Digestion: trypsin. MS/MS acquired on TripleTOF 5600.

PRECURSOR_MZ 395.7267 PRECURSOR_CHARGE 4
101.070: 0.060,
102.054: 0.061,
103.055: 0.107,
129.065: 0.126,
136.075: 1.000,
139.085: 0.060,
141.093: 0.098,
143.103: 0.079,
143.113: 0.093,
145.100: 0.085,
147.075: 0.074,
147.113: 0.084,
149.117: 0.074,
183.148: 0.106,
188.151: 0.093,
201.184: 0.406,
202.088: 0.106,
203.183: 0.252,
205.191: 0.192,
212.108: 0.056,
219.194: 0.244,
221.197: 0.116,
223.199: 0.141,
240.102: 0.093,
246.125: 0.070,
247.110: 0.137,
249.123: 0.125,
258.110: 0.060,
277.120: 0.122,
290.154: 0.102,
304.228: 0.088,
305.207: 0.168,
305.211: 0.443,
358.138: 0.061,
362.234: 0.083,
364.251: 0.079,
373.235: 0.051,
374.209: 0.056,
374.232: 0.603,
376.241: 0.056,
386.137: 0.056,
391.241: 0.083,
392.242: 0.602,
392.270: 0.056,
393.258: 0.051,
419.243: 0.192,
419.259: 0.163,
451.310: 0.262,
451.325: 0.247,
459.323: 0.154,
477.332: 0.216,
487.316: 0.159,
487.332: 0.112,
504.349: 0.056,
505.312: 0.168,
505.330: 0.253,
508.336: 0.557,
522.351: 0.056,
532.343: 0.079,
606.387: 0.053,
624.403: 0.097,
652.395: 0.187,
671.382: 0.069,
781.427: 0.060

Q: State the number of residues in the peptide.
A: Residues: 8.

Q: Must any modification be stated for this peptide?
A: Yes, namely an iTRAQ 8-plex tag on the N-terminus and an iTRAQ 8-plex tag on K8.

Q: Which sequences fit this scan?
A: [iTRAQ8plex]-SLFEQYGK[iTRAQ8plex] (firm, 99%)

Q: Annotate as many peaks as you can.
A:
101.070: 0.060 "imm. Q",
102.054: 0.061 "imm. E",
103.055: 0.107 "?",
129.065: 0.126 "?",
136.075: 1.000 "imm. Y",
139.085: 0.060 "?",
141.093: 0.098 "?",
143.103: 0.079 "?",
143.113: 0.093 "?",
145.100: 0.085 "?",
147.075: 0.074 "?",
147.113: 0.084 "?",
149.117: 0.074 "?",
183.148: 0.106 "?",
188.151: 0.093 "?",
201.184: 0.406 "?",
202.088: 0.106 "?",
203.183: 0.252 "?",
205.191: 0.192 "?",
212.108: 0.056 "?",
219.194: 0.244 "?",
221.197: 0.116 "?",
223.199: 0.141 "?",
240.102: 0.093 "?",
246.125: 0.070 "?",
247.110: 0.137 "?",
249.123: 0.125 "?",
258.110: 0.060 "?",
277.120: 0.122 "?",
290.154: 0.102 "?",
304.228: 0.088 "?",
305.207: 0.168 "?",
305.211: 0.443 "tag ion",
358.138: 0.061 "?",
362.234: 0.083 "?",
364.251: 0.079 "a1",
373.235: 0.051 "?",
374.209: 0.056 "?",
374.232: 0.603 "?",
376.241: 0.056 "?",
386.137: 0.056 "?",
391.241: 0.083 "?",
392.242: 0.602 "b1",
392.270: 0.056 "?",
393.258: 0.051 "?",
419.243: 0.192 "?",
419.259: 0.163 "?",
451.310: 0.262 "?",
451.325: 0.247 "y1",
459.323: 0.154 "?",
477.332: 0.216 "a2",
487.316: 0.159 "b2-H2O",
487.332: 0.112 "?",
504.349: 0.056 "?",
505.312: 0.168 "?",
505.330: 0.253 "b2",
508.336: 0.557 "y2",
522.351: 0.056 "?",
532.343: 0.079 "?",
606.387: 0.053 "?",
624.403: 0.097 "a3",
652.395: 0.187 "b3",
671.382: 0.069 "?",
781.427: 0.060 "b4"

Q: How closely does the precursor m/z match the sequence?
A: The calculated value is m/z 395.7290, and the resulting error is -5.7 ppm.

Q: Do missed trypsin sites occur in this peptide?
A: No.

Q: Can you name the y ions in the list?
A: y1 and y2.